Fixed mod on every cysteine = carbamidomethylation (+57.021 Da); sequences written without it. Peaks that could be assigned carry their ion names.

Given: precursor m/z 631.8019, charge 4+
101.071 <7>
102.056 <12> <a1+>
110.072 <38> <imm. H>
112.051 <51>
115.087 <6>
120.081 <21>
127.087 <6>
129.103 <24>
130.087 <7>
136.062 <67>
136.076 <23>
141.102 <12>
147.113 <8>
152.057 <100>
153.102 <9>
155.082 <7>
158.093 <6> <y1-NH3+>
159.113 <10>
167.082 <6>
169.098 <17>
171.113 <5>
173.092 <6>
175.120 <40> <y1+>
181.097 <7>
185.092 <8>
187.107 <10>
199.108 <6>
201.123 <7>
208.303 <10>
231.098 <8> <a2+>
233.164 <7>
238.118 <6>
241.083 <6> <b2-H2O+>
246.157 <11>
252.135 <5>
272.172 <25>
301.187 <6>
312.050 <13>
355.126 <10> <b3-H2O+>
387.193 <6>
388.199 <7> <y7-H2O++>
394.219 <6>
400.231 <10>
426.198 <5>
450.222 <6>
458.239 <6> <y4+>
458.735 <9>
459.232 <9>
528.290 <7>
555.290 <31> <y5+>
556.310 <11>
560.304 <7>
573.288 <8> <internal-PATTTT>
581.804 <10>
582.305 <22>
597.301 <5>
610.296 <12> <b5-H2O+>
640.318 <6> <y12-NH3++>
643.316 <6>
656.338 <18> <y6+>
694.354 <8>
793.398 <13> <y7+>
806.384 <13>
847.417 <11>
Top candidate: EENVRPGT(ph)PPATTTTVHTPAPDR
P(correct): 0.65
Close rivals: EENVRPGTPPAT(ph)TTTVHTPAPDR (confidence 0.05); EENVRPGTPPATT(ph)TTVHTPAPDR (confidence 0.05)
Positional isomers that this scan does not fully resolve.
Measured neutral mass: 2523.178 Da

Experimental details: The biological source of the sample is Neurospora crassa. The sample: strain: FGSC 2489; genotype: wild type; medium: Vogel's salts, pre-grown on 2% sucrose; treatment: D-glucose; dose: 2 mM; time: 2 minute; extract: IMAC phosphopeptide enrichment. Cleaved with trypsin. Tandem mass spectra were obtained on Q Exactive.